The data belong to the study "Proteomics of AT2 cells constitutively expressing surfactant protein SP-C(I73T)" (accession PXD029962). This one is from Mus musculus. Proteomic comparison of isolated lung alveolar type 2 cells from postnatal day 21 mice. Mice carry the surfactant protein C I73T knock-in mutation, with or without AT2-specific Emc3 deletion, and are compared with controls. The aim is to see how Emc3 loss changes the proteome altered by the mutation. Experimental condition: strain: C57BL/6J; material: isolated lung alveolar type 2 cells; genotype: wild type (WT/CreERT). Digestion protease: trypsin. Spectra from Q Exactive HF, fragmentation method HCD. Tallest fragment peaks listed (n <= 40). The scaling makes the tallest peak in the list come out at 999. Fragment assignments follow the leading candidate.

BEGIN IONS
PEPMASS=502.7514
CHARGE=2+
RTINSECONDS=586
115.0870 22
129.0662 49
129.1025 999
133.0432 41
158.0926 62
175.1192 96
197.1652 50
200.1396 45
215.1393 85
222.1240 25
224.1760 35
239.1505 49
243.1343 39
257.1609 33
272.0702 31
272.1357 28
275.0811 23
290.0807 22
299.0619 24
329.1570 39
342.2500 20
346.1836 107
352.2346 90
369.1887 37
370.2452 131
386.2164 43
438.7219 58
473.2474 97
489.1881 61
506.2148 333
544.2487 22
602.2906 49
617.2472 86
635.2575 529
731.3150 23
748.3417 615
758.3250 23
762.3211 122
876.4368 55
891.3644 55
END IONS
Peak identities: y7 = 748.3417, y6 = 635.2575, y5 = 506.2148, b4 = 370.2452, y4 = 346.1836, y1 = 175.1192, b4-H2O = 352.2346, y6-H2O = 617.2472, int LE-CO = 215.1393, y1-NH3 = 158.0926, y5-NH3 = 489.1881, y8^2 = 438.7219, y8 = 876.4368, b2 = 129.0662, b3-H2O = 239.1505, int AK = 200.1396, immonium C(cam) = 133.0432, y4-NH3 = 329.1570, int LE = 243.1343, b3 = 257.1609, int EC(cam)-H2O = 272.0702, y3-NH3 = 272.1357, y7-NH3 = 731.3150, int C(cam)GG = 275.0811, int EC(cam) = 290.0807, a4 = 342.2500
Likeliest peptide: GAKLEC(cam)GGGR (prob. 99%)
Modifications: carbamidomethylation on C6 | Theoretical neutral mass: 1003.4869 Da | Precursor neutral mass: 1003.488 Da | Specificity: one end was not made by the enzyme